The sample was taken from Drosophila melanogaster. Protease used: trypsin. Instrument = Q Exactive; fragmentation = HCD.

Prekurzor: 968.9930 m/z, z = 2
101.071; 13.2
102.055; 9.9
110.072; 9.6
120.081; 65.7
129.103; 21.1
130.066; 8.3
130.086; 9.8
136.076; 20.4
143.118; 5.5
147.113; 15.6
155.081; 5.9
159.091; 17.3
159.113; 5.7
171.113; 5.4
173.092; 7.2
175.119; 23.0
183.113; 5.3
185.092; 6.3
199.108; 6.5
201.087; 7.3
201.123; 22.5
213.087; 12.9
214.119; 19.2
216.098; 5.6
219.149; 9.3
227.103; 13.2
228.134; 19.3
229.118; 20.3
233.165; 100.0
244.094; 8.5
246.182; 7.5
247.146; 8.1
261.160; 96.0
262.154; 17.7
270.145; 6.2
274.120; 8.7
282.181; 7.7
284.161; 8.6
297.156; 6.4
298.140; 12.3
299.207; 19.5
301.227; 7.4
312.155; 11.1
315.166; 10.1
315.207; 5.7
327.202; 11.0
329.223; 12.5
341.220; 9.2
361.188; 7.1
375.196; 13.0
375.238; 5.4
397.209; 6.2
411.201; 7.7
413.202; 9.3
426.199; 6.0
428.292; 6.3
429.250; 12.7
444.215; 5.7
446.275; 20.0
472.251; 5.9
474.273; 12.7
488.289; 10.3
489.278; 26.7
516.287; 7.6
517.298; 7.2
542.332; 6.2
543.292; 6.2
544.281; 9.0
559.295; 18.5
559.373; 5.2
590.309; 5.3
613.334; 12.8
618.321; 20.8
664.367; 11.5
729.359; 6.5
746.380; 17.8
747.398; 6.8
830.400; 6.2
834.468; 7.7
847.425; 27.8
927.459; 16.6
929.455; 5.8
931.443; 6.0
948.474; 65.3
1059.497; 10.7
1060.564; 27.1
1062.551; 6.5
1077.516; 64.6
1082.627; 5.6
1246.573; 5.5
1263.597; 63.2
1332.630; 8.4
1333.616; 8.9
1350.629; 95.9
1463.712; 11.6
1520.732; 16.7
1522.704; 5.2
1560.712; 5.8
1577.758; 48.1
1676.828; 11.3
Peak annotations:
ion	m/z
y1	175.119
y2	262.154
y3	375.238
y4	489.278
y5	618.321
y6	746.380
y7	847.425
y8	948.474
y9	1077.516
y10	1263.597
y11	1350.629
y12	1463.712
y13	1520.732
y14	1577.758
y15	1676.828
b2	261.160
b5	474.273
y4-NH3	472.251
y6-NH3	729.359
y7-NH3	830.400
y8-NH3	931.443
y9-H2O	1059.497
y10-NH3	1246.573
y11-H2O	1332.630
a2	233.165
a5	446.275
internal-GL-CO	143.118
internal-GL	171.113
internal-LS-H2O	183.113
internal-LS	201.123
internal-VGG	214.119
internal-EN-CO	216.098
internal-FV-CO	219.149
internal-NL	228.134
internal-EN	244.094
internal-FV	247.146
internal-SW	274.120
internal-NLS-H2O	297.156
internal-NLS	315.166
internal-VGGL	327.202
internal-FVGG	361.188
imm. Q	101.071
imm. E	102.055
imm. F	120.081
imm. W	159.091
Putative peptide: LFVGGLSWETTQENLSR - very high, 99%
Mods: none
Molecular formula: C86H133N23O28
Theoretical neutral mass: 1935.9690 Da
Share of listed intensity explained: 66%
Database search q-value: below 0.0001
Observed mass: 1935.971 Da